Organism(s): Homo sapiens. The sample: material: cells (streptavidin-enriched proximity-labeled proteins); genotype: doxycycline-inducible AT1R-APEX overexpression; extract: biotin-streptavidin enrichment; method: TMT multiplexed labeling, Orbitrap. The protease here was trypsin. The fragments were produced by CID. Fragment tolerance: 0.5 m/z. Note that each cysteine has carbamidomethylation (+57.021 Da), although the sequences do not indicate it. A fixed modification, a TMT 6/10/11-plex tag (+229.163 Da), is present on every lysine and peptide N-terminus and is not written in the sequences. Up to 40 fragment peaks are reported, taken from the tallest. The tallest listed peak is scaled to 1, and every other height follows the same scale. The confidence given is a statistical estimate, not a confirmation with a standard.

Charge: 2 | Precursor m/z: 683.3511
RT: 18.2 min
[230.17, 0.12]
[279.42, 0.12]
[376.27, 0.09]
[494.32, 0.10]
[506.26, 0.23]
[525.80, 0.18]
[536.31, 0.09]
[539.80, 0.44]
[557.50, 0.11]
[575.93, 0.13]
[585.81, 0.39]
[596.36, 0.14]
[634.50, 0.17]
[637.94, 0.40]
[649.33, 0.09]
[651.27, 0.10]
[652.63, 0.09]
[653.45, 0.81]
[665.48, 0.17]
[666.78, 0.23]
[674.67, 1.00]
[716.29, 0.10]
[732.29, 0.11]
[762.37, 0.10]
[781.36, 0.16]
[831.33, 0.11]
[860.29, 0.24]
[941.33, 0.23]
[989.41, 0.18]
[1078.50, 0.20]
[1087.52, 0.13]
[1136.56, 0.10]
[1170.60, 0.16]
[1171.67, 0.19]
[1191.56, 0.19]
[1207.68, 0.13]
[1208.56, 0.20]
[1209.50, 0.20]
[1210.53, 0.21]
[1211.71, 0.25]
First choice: FEQFCHLR - high
Formula: C59[13C]4H93N16[15N]O15S
Calculated monoisotopic mass: 1364.6862 Da
Precursor error: +1.0 ppm
Intensity explained: 37%
Cleavages seen: 7 of 7
Taxon: Homo sapiens
Neutral mass: 1364.688 Da
Order taken from the database: none
Explained peaks: 506.26 is b2 | 539.80 is b6 2+ | 596.36 is b7 2+ | 674.67 is parent-H2O 2+ | 732.29 is y5 | 781.36 is b4 | 860.29 is y6 | 941.33 is b5 | 989.41 is y7 | 1078.50 is b6 | 1191.56 is b7